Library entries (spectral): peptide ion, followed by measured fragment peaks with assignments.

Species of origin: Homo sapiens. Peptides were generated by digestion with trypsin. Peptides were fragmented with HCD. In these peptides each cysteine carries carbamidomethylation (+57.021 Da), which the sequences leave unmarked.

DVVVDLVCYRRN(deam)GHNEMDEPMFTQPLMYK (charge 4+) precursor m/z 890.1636
[
101.071 7 [imm. Q]
120.081 54 [imm. F]
129.102 13 [y1-H2O]
130.086 7 [y1-NH3]
136.076 14 [imm. Y]
147.113 15 [y1]
153.102 10
169.097 7
187.108 100 [a2]
201.105 17 [internal PM-CO]
211.144 10 [internal PL]
215.102 71 [b2]
229.100 14 [internal PM]
230.114 7 [internal TQ]
310.176 23 [y2]
314.171 35 [b3]
342.184 9 [internal PLM]
441.216 16 [y3]
628.315 33 [y10++]
651.354 81 [y5]
725.328 7 [b18+++]
729.327 7
745.873 10 [b12++]
762.385 16 [y6-NH3]
768.341 11 [b19+++]
779.412 11 [y6]
800.695 18 [b20+++]
813.279 8
823.860 9
857.409 7
880.461 43 [y7]
881.374 9
881.447 10
888.369 7
914.468 8
930.908 24
945.895 13
964.456 11 [b16++]
980.443 24
993.517 7
994.420 10
995.429 21
1027.527 54 [y8]
1029.981 10 [b17++]
1043.475 8
1044.459 12
1044.962 24
1049.471 10
1082.160 10 [y26+++]
1087.490 47 [b18++]
1093.489 12
1109.501 8
1110.612 7
1115.170 13
1138.014 13
1152.012 79 [b19++]
1158.567 18 [y9]
1159.556 9
1211.156 7
1252.074 9
1255.621 25 [y10]
1266.065 38 [b21++]
1339.593 7 [b22++]
1490.741 9 [b12]
]
Match probability: 0.85